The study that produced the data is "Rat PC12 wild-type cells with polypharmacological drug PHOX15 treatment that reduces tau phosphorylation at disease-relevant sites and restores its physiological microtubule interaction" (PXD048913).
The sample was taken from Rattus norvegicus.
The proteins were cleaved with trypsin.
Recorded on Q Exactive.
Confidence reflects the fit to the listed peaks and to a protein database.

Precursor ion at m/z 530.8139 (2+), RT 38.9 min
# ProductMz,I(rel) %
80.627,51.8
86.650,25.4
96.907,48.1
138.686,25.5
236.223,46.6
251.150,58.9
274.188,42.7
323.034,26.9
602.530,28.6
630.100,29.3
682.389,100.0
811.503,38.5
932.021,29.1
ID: LHKPPVDVR
P(correct): 90%
Calculated mass: 1059.6189 Da
Precursor error: -5.3 ppm
Explained intensity: 37%
Cleavages seen: 3 of 8
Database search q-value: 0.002
From protein: Monocarboxylate transporter 4 (Slc16a3, O35910)
Residues: 435-443
Observed mass: 1059.613 Da
Assignments:
m/z 274.19: y2
m/z 682.39: y6
m/z 251.15: b2